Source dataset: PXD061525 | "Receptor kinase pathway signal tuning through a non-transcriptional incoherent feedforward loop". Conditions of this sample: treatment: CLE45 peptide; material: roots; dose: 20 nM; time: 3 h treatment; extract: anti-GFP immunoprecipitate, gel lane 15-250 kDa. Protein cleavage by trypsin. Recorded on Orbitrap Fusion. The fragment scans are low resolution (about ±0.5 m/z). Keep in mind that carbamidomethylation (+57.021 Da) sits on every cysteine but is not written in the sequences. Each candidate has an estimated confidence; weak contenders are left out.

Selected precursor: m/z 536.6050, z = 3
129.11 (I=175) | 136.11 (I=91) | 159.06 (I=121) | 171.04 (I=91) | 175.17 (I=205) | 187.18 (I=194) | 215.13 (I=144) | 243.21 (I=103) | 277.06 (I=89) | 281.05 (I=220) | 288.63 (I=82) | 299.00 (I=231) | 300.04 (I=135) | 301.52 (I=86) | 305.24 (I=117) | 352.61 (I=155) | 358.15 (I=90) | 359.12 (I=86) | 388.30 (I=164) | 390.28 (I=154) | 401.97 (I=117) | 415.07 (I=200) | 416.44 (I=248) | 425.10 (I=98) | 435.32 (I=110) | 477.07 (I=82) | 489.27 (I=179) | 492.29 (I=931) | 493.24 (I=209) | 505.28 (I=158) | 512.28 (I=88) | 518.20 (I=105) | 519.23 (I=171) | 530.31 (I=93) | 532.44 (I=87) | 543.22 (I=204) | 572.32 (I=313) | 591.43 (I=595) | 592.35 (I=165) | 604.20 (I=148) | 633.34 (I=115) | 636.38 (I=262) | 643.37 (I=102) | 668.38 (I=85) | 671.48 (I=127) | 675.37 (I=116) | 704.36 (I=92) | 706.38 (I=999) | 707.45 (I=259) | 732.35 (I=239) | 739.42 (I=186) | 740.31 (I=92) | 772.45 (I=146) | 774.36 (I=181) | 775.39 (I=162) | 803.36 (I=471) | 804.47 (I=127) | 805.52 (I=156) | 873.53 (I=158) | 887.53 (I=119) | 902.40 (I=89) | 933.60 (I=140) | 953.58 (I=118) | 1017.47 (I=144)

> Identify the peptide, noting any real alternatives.
1. GYHM[Oxidation]VAGAVDVGLFR (99%)

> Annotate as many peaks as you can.
Imm-Y (136.11), y1 (175.17), y2-NH3 (305.24), b3 (358.15), y3 (435.32), y4 (492.29), y4 isotope (493.24), b4 (505.28), y5 (591.43), y5 isotope (592.35), b5 (604.20), b6 (675.37), y6 (706.38), y6 isotope (707.45), b7 (732.35), b8 (803.36), b8 isotope (804.47), y7 (805.52), b9 (902.40), y9 (933.60), b10 (1017.47)

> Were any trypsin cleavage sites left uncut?
Missed sites: 0.

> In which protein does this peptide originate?
(thale cress) hypothetical protein (AT9943_LOCUS15222, A0A7G2EZJ7), residues 306 to 320 (other genes whose proteins hold it: 5).